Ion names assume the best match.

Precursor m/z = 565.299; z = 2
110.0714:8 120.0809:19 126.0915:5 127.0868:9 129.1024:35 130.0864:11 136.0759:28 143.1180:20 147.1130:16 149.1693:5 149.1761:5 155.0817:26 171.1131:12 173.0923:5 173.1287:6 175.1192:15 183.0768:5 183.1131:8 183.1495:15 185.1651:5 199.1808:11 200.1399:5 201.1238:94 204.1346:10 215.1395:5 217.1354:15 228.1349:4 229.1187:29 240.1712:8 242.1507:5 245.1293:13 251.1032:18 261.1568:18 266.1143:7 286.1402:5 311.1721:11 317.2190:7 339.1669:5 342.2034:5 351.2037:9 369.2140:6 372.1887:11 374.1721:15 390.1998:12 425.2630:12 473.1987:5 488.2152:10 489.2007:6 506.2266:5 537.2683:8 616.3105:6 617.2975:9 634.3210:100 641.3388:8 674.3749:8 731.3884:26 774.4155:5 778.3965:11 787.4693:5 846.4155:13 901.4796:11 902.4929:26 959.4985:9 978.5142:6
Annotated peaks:
147.1130,y1 +K
261.1568,y2 +N
390.1998,y3 +E
537.2683,y4 +F
634.3210,y5 +P
901.4796,y8 +GPI
229.1187,b2 +VE
286.1402,b3 +G
129.1024,y1-18
130.0864,y1-17
372.1887,y3-18
616.3105,y5-18
617.2975,y5-17
201.1238,a2
374.1721,internal PFE
488.2152,internal PFEN
120.0809,imm F
Putative peptide: VEGPIPFENK
Match confidence: confident, 99%
Modifications: none; Protein match: Organic solvent tolerance-like N-terminal domain-containing protein (HMPREF0397_0632, D5RBP7); Taxon: Fusobacterium nucleatum; Neutral mass: 1128.583 Da

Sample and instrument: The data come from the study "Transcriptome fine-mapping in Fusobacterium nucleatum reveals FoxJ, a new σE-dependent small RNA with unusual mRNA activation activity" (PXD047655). Sample from Fusobacterium nucleatum subsp. nucleatum ATCC 23726. Recorded for this sample: strain: ATCC 23726; material: cells; genome: NZ_CP028109.1. Proteins were subjected to digestion with trypsin. Instrument: Orbitrap Fusion, HCD.